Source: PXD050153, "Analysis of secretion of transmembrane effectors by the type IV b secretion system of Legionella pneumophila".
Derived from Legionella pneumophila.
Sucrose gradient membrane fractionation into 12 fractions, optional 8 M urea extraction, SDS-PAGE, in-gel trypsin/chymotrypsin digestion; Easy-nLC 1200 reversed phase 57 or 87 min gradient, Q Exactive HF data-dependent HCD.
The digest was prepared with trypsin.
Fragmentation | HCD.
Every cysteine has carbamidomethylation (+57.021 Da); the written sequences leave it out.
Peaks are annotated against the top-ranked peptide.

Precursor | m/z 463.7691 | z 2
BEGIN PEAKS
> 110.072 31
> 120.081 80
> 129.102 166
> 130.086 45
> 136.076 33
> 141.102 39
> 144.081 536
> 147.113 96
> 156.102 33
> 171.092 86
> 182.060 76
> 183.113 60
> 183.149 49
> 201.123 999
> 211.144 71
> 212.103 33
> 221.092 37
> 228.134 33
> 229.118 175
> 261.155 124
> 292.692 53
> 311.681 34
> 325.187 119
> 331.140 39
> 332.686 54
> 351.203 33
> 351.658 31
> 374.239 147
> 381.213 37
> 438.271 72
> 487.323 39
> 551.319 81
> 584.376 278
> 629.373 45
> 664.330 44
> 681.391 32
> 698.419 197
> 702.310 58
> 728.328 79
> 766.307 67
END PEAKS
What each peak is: y1+ +K = 147.113 | y2+ +N = 261.155 | y3+ +I = 374.239 | y4+ +I = 487.323 | y5+ +P = 584.376 | y5++ = 292.692 | y6+ +N = 698.419 | b2+ +DI = 229.118 | y1-H2O+ = 129.102 | y1-NH3+ = 130.086 | y6-NH3+ = 681.391 | a2+ = 201.123 | int. PI-CO = 183.149 | int. PI = 211.144 | int. NP = 212.103 | int. IN = 228.134 | int. INP = 325.187 | int. INPI = 438.271
Best hit: DINPIINK
Conf.: low
Could also be: DLNPLINK, low
These differ only by I and L, which have the same mass.
Precursor neutral mass: 925.524 Da